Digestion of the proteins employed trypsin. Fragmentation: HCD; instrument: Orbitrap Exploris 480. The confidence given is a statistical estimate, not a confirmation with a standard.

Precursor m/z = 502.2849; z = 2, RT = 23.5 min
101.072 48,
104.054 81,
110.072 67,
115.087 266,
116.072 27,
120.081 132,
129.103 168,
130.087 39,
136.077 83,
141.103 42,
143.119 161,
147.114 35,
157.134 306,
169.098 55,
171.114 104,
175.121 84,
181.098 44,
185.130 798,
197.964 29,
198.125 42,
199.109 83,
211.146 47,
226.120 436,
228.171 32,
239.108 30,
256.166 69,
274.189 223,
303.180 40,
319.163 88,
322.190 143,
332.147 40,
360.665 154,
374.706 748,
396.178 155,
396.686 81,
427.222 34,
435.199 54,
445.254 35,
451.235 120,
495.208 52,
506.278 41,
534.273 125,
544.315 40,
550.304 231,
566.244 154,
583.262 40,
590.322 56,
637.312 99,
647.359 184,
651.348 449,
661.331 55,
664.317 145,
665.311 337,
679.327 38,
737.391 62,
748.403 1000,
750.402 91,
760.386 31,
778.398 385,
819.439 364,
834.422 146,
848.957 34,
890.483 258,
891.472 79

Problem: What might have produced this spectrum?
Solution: LAAPTVEFR (0.99)

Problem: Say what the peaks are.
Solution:
748.40 y6
185.13 b2
374.71 y6++
651.35 y5
819.44 y7
157.13 a2
890.48 y8
550.30 y4
322.19 y2
120.08 imm(F)
451.24 y3
171.11 PT-CO internal
175.12 y1
199.11 PT internal
256.17 b3
169.10 AP internal
181.10 PT-H2O internal
141.10 AP-CO internal
427.22 PTVE internal
228.17 a3

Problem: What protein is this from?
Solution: Membrane protein 6-pyruvoyl-tetrahydropterin synthase-related domain-containing protein (C3Y92_01345, A0A4P6HHX3, Solidesulfovibrio carbinolicus), residues 690 to 698.